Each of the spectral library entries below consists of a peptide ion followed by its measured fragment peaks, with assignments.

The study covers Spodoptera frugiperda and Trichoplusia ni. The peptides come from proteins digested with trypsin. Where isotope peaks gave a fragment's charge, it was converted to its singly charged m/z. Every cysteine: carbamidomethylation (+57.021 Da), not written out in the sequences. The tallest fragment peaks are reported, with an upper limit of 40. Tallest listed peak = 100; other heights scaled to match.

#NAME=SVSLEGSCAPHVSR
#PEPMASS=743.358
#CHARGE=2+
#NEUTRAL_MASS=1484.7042
mz;I;assignment
110.072;26;Imm-H
129.102;10;
147.113;8;
158.093;6;y1-NH3
159.113;57;a2
173.129;32;SL-CO internal
175.119;55;y1
187.108;35;b2
201.123;24;SL internal
226.119;19;
256.130;43;b3-H2O
262.151;24;y2
267.109;7;
271.176;10;
274.140;30;b3
276.134;7;
330.166;7;SLE internal
341.215;13;
357.179;7;
361.221;10;y3
367.161;13;
369.214;10;b4-H2O
384.133;8;
438.198;10;
457.276;14;
458.313;15;
497.217;9;
506.211;10;
595.331;51;y5
614.364;16;
666.370;18;y6
699.379;9;
725.390;40;
826.398;26;y7
913.429;28;y8
970.452;100;y9
1081.482;20;y10-H2O
1099.495;72;y10
1212.577;7;y11
1299.611;32;y12
How sure: near certain, 99%